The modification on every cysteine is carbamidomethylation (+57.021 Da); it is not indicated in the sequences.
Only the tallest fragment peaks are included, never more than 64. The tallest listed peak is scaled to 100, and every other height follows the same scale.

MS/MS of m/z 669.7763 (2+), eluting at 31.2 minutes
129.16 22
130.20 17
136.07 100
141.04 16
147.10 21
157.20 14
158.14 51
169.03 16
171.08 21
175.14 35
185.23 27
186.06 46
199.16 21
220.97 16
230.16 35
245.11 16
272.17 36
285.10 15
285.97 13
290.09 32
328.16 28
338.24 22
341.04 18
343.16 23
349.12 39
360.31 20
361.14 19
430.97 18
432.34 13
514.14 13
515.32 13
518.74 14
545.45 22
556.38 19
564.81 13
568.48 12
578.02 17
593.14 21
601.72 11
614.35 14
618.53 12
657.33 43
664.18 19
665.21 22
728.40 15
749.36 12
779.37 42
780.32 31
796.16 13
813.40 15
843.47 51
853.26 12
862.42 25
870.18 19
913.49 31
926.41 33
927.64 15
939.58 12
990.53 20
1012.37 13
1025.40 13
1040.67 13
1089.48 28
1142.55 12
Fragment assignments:
175.14: y_1+
338.24: y_2+
556.38: y_4+
657.33: y_5+
728.40: y_6+
843.47: y_7+
990.53: y_8+
186.06: b_2+
349.12: b_3+
157.20: y_1-H2O+
169.03: b_2-NH3+
593.14: b_5-H2O+
664.18: b_6-H2O+
665.21: b_6-NH3+
158.14: a_2+
136.07: Y immonium
Putative peptide: NAYM[Oxidation]DATM[Oxidation]AYR [99%]
Modifications: oxidation on M4 and oxidation on M8
Chemical formula: C55H83N15O20S2
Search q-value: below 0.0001
Species: Mycolicibacterium smegmatis
Observed mass: 1337.538 Da
Stretches of unproven order: N1-A2, M8-A9

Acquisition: Derived from Mycolicibacterium smegmatis. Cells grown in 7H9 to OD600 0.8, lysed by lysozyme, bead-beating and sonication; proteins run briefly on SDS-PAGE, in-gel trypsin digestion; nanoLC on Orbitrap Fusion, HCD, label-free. Experimental condition: material: whole cells; medium: Middlebrook 7H9; time: mid-exponential phase (OD600 0.8); genotype: wild type. Digest: trypsin. What were the spectra measured on? Orbitrap Fusion. MS2 resolution: low (0.5 m/z tolerance).